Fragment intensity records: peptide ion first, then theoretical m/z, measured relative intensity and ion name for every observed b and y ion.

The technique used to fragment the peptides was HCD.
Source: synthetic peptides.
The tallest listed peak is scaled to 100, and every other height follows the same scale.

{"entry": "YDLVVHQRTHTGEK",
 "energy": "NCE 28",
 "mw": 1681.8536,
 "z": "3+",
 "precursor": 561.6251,
 "mz_values": [147.113, 279.098, 333.177, 392.182, 434.225, 478.749, 491.250, 547.279, 596.813, 646.347, 702.889, 760.402, 768.881],
 "intensity_values": [13, 49, 6, 20, 6, 10, 8, 32, 61, 58, 100, 81, 7],
 "label": ["y1", "b2", "y3", "b3", "y4", "y8^2", "b4", "y9^2", "y10^2", "y11^2", "y12^2", "y13^2", "b13^2"]}

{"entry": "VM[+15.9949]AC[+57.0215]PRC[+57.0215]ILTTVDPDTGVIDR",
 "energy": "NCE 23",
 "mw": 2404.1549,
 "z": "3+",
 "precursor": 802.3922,
 "mz_values": [175.119, 247.111, 280.164, 290.146, 318.148, 403.230, 436.727, 446.185, 478.179, 494.241, 502.298, 502.727, 543.775, 559.269, 594.299, 609.793, 644.823, 660.367, 709.851, 731.333, 767.365, 775.394, 872.447, 891.363, 923.928, 952.439, 964.499, 987.474, 1004.447, 1044.514, 1080.033, 1086.543, 1117.531, 1153.551, 1187.590, 1218.579, 1288.638, 1319.627, 1401.722, 1418.695, 1533.722],
 "intensity_values": [4, 13, 1, 2, 6, 5, 40, 4, 5, 13, 2, 19, 1, 25, 3, 18, 4, 14, 4, 1, 25, 8, 100, 1, 1, 1, 7, 74, 9, 3, 14, 17, 14, 1, 12, 7, 14, 4, 2, 4, 8],
 "label": ["y1", "b2", "y5^2", "y2", "b3", "y3", "y8^2", "b7^2", "b4", "y9^2", "y4", "b8^2", "y10^2", "b9^2", "y11^2", "b10^2", "y12^2", "y6", "b12^2", "b6", "b13^2", "y7", "y8", "b7", "b16^2", "b17^2", "y17^2", "y9", "b8", "y18^2", "y19^2", "y10", "b9", "y20^2", "y11", "b10", "y12", "b11", "y13", "b12", "b13"]}

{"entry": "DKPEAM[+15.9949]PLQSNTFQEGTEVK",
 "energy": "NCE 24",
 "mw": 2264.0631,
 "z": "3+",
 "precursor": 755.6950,
 "mz_values": [147.113, 244.129, 246.181, 344.652, 393.179, 395.701, 449.721, 469.235, 513.750, 533.293, 541.262, 557.266, 614.287, 620.296, 662.336, 664.811, 684.326, 688.297, 738.345, 789.394, 790.394, 898.430, 898.434, 937.463, 1011.478, 1026.492, 1038.510, 1152.553, 1227.567, 1239.585, 1367.644],
 "intensity_values": [27, 36, 25, 23, 33, 15, 24, 12, 34, 35, 18, 28, 11, 15, 56, 71, 15, 100, 51, 60, 83, 41, 41, 99, 44, 34, 40, 19, 18, 58, 38],
 "label": ["y1", "b2", "y2", "b6^2", "b7^2", "y7^2", "b8^2", "y8^2", "b9^2", "y5", "b5", "b10^2", "b11^2", "y11^2", "y6", "b12^2", "y12^2", "b6", "b13^2", "y14^2", "y7", "y16^2", "b8", "y8", "y18^2", "b9", "y9", "y10", "b11", "y11", "y12"]}

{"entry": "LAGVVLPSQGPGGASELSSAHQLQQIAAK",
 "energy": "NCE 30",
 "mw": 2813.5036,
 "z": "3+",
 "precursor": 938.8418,
 "mz_values": [147.113, 185.128, 218.150, 242.150, 289.187, 341.218, 402.271, 440.287, 530.330, 553.371, 641.349, 658.388, 697.891, 771.472, 865.514, 899.531, 946.995, 958.497, 975.506, 1022.527, 1036.590, 1039.535, 1083.051, 1131.577, 1188.119, 1194.659, 1237.654, 1281.691, 1394.775, 1610.850],
 "intensity_values": [5, 8, 5, 22, 10, 37, 6, 41, 6, 12, 4, 6, 2, 7, 2, 5, 17, 3, 29, 2, 7, 4, 8, 100, 20, 5, 6, 7, 5, 3],
 "label": ["y1", "b2", "y2", "b3", "y3", "b4", "y4", "b5", "y5", "b6", "y12^2", "y6", "y13^2", "y7", "b9", "y8", "y19^2", "b21^2", "y20^2", "b22^2", "y9", "y21^2", "y22^2", "y23^2", "y24^2", "y11", "y25^2", "y12", "y13", "y15"]}

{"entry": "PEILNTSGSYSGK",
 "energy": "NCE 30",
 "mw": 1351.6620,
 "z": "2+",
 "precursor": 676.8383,
 "mz_values": [147.113, 204.134, 227.103, 291.166, 340.187, 453.271, 454.230, 541.262, 567.314, 598.283, 685.315, 786.363, 900.406, 1013.490, 1126.574, 1255.616],
 "intensity_values": [12, 10, 100, 14, 58, 11, 9, 5, 5, 14, 21, 30, 45, 40, 25, 10],
 "label": ["y1", "y2", "b2", "y3", "b3", "b4", "y4", "y5", "b5", "y6", "y7", "y8", "y9", "y10", "y11", "y12"]}

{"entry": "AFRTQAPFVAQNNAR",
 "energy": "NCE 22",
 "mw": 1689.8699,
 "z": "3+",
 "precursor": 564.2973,
 "mz_values": [175.119, 219.113, 246.156, 301.654, 302.664, 337.172, 338.182, 360.199, 375.214, 386.707, 386.709, 460.241, 460.243, 474.242, 476.262, 508.767, 509.777, 544.286, 545.296, 602.300, 604.320, 609.325, 666.346, 673.338, 675.357, 723.368, 736.889, 758.886, 772.406, 772.410, 810.424, 919.474, 919.478, 1016.527, 1018.547, 1089.584],
 "intensity_values": [2, 1, 2, 9, 2, 23, 6, 8, 1, 48, 48, 37, 37, 38, 1, 49, 70, 4, 30, 59, 8, 5, 3, 100, 51, 1, 2, 2, 30, 30, 1, 54, 54, 7, 18, 5],
 "label": ["y1", "b2", "y2", "y5^2", "b5^2", "y6^2", "b6^2", "y3", "b3", "y7^2", "b7^2", "y8^2", "b8^2", "y4", "b4", "y9^2", "b9^2", "y10^2", "b10^2", "y5", "b5", "b11^2", "b12^2", "y6", "b6", "b13^2", "y13^2", "b14^2", "y7", "b7", "y14^2", "y8", "b8", "y9", "b9", "b10"]}